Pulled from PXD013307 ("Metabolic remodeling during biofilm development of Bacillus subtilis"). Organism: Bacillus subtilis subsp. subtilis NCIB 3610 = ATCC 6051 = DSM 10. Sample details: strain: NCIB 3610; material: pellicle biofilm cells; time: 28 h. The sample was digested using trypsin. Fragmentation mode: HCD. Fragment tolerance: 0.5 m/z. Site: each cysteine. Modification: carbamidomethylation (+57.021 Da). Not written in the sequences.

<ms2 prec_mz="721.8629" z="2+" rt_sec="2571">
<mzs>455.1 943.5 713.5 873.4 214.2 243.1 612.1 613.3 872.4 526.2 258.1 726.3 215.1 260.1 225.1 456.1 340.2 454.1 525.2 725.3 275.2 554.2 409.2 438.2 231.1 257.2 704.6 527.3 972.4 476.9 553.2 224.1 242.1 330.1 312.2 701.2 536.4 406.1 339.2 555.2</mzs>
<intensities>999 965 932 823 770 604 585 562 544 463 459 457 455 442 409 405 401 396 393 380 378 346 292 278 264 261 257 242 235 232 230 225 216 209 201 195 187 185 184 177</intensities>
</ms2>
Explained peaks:
| m/z | ion |
|---|---|
| 214.2 | a2 |
| 224.1 | b2-18 |
| 242.1 | b2 |
| 257.2 | y2-18 |
| 275.2 | y2 |
| 339.2 | b3-18 |
| 438.2 | y3 |
| 454.1 | b4-18 |
| 525.2 | y4 |
| 553.2 | b5-18 |
| 554.2 | b5-17 |
| 612.1 | y5 |
| 701.2 | b6-17 |
| 725.3 | y6 |
| 872.4 | y7 |
Sequences that fit:
- QLDDVFLSSYQK (confidence 0.99)
Theoretical neutral mass: 1441.7089 Da; Error: +1.6 ppm; Share of listed intensity explained: 33%; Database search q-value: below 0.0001; Protein match: Aldose 1-epimerase (galM, P39840); Precursor neutral mass: 1441.711 Da